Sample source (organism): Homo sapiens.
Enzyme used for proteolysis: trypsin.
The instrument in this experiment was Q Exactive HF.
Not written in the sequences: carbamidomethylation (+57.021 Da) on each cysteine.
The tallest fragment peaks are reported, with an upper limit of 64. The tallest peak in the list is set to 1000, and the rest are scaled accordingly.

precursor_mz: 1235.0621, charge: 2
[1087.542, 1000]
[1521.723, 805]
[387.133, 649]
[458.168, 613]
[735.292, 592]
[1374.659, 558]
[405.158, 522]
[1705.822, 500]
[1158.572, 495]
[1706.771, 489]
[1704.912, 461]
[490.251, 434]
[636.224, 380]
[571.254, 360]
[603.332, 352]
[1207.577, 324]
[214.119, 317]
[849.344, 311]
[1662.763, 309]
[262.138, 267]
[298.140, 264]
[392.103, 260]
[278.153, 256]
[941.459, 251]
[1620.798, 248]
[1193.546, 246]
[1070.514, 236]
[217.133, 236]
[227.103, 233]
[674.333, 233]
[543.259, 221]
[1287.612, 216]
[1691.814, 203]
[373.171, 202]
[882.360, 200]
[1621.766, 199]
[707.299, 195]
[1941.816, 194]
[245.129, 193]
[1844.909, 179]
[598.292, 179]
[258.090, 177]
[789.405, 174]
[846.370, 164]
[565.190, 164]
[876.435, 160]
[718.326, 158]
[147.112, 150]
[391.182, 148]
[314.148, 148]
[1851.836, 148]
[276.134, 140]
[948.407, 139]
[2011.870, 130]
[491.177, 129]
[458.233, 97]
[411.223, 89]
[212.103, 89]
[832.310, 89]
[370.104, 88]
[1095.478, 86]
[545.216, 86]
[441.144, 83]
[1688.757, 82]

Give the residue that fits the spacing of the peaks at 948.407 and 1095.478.
The residue mass of phenylalanine (F) is 147.068, which matches the gap of 147.071.

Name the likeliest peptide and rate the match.
VNPFCCAVFSEAPNSWIVEDK (prob. 0.99)

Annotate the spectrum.
1087.542 -> y9; 1521.723 -> y13; 735.292 -> internal-PFCCAV; 1374.659 -> y12; 405.158 -> internal-PFC; 1158.572 -> y10; 490.251 -> y4; 636.224 -> internal-PFCCA; 603.332 -> y5; 214.119 -> b2; 849.344 -> b7; 262.138 -> y2; 298.140 -> internal-EAP; 392.103 -> internal-CCA; 1620.798 -> y14; 1070.514 -> y9-NH3; 217.133 -> internal-PF-CO; 1287.612 -> y11; 1691.814 -> y15; 373.171 -> y3-H2O; 245.129 -> internal-PF; 789.405 -> y6; 565.190 -> internal-PFCC; 876.435 -> y7; 147.112 -> y1; 391.182 -> y3; 1851.836 -> y16; 948.407 -> b8; 2011.870 -> y17; 491.177 -> internal-CCAV; 458.233 -> b4; 212.103 -> internal-NP; 832.310 -> b7-NH3; 1095.478 -> b9

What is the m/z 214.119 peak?
The ion b2 accounts for m/z 214.119: the first 2 residues (VN), charge 1+.

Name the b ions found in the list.
b2, b4, b7, b8 and b9.

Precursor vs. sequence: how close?
Against the calculated m/z of 1235.0643, the error is -1.8 ppm.

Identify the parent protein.
Schlafen family member 11 (SLFN11, Q7Z7L1), residues 317 to 337.